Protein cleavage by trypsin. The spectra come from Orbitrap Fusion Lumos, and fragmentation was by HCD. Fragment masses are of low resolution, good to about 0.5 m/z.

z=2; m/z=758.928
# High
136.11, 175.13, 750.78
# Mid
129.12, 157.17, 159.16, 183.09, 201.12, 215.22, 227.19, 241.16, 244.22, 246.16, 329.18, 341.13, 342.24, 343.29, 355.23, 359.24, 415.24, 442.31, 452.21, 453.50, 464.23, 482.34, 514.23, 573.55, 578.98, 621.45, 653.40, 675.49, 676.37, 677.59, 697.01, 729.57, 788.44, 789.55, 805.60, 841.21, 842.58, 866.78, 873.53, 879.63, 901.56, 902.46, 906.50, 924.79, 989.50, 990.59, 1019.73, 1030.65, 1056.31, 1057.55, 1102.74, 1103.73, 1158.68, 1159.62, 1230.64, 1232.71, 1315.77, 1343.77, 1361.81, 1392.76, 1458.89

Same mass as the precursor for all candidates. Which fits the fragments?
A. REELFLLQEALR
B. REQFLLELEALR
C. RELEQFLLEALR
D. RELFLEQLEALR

A
Matches among the b and y ions: 11 for A, 4 for B, 4 for C and 5 for D.

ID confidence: 0.99
Fragment assignments:
129.12,a1
157.17,y1-H2O
175.13,y1
359.24,y3
415.24,b3
675.49,b5
729.57,y6
750.78,precursor-NH3++
788.44,b6
842.58,y7
873.53,a7
901.56,b7
902.46,b7 isotope
989.50,y8
990.59,y8 isotope
1102.74,y9
1158.68,b9
1343.77,y11-NH3